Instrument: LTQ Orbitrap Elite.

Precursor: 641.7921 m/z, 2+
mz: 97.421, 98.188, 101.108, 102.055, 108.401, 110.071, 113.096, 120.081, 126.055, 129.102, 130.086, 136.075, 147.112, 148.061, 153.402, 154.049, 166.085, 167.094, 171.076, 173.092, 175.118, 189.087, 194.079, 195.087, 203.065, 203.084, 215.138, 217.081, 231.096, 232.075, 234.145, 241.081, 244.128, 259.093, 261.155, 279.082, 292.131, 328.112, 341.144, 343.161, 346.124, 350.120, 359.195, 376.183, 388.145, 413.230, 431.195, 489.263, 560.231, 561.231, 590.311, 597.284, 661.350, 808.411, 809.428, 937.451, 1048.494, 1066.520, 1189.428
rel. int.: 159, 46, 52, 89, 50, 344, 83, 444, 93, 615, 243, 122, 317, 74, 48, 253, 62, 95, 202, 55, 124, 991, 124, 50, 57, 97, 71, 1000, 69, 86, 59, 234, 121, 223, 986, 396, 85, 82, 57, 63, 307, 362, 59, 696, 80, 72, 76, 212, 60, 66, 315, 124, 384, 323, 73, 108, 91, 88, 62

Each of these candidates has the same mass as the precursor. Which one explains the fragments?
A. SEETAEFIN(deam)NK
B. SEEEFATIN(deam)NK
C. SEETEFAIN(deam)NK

Result: B, SEEEFATIN(deam)NK. The number of matched b and y ions is 8 for A, 11 for B and 8 for C.

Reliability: 0.95
Ion assignments: 217.081 -> b2 | 189.087 -> a2 | 261.155 -> y2 | 376.183 -> y3 | 129.102 -> y1-H2O | 120.081 -> imm F | 661.350 -> y6 | 808.411 -> y7 | 147.112 -> y1 | 590.311 -> y5 | 346.124 -> b3 | 130.086 -> y1-NH3 | 241.081 -> internal EE-H2O | 259.093 -> internal EE | 489.263 -> y4 | 244.128 -> y2-NH3 | 937.451 -> y8 | 1048.494 -> y9-H2O | 102.055 -> imm E | 1066.520 -> y9 | 328.112 -> b3-H2O | 809.428 -> y7 isotope | 215.138 -> internal TI | 231.096 -> internal EE-CO | 343.161 -> internal IN(deam)N | 173.092 -> internal AT | 101.108 -> imm K